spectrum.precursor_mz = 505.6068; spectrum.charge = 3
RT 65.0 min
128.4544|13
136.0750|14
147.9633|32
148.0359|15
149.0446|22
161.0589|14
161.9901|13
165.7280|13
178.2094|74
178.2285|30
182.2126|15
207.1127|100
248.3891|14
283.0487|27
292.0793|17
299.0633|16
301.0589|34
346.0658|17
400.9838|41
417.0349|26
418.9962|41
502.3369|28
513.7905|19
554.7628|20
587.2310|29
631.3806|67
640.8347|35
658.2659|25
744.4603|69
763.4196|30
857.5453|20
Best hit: LDDNEALIEK(gg)LK
Conf.: 0.75
Could also be: LDDNEALIEKLK(gg), probability 0.15
These differ only in where the modification sits.
Protein match: Signal recognition particle subunit SRP54 (SRP54, P61011); Taxon: Homo sapiens
Ion assignments (top candidate):
* 502.3369 = y3
* 631.3806 = y4
* 744.4603 = y5
* 857.5453 = y6
* 587.2310 = b5
* 658.2659 = b6

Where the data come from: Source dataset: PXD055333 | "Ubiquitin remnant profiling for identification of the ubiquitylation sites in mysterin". Sample: Homo sapiens. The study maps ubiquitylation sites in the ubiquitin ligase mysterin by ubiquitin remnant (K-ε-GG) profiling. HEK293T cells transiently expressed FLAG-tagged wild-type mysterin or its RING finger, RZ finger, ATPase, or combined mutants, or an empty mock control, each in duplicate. Recorded for this sample: strain: HEK293T; material: cells; extract: K-ε-GG ubiquitin remnant peptide enrichment. The proteins were cleaved with trypsin. Instrument and fragmentation method: Orbitrap Fusion Lumos, HCD.